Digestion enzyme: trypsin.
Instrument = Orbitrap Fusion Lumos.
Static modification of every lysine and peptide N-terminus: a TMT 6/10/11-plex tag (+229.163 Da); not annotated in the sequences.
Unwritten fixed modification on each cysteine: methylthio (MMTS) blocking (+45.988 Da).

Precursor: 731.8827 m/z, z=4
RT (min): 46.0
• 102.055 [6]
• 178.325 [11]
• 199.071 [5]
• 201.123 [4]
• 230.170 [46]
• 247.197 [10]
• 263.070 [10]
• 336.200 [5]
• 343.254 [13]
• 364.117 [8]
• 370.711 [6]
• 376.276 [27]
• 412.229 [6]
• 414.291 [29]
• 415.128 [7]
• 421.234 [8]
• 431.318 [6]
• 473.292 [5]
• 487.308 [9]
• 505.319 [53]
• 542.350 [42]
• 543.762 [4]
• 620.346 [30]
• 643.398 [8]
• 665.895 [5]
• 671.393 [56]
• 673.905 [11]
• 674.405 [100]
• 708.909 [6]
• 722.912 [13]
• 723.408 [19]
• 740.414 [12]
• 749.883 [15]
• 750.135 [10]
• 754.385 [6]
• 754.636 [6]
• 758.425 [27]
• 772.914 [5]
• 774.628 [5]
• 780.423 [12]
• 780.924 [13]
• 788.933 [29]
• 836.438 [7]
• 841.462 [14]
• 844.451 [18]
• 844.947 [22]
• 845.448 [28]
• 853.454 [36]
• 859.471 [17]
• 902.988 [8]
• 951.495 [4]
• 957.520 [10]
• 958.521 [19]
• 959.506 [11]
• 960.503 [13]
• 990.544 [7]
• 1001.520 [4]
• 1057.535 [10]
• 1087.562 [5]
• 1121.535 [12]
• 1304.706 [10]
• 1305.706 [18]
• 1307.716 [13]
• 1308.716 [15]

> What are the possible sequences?
LAQESTM[Oxidation]DVENDKQQLDEK
Match probability: 99%

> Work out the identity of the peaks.
671.393 (b4); 505.319 (y2); 230.170 (whole tag); 542.350 (b3); 620.346 (y3); 414.291 (b2); 758.425 (b5); 376.276 (y1); 723.408 (y8-17^2+ isotope); 859.471 (b6); 841.462 (b6-18); 722.912 (y8-17^2+); 343.254 (b1); 740.414 (b5-18); 1121.535 (b8); 673.905 (y7^2+); 1057.535 (b8-64); 487.308 (y2-18); 364.117 (internal TM[Oxidation]D); 643.398 (a4); 102.055 (immonium E); 951.495 (y12-17^2+)

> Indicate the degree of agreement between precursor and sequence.
Error -1.2 ppm vs. calculated m/z 731.8836.

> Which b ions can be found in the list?
b1, b2, b3, b4, b5, b6 and b8.

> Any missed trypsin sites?
1, C-terminal to K13.

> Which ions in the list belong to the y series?
y1, y2, y3 and y7.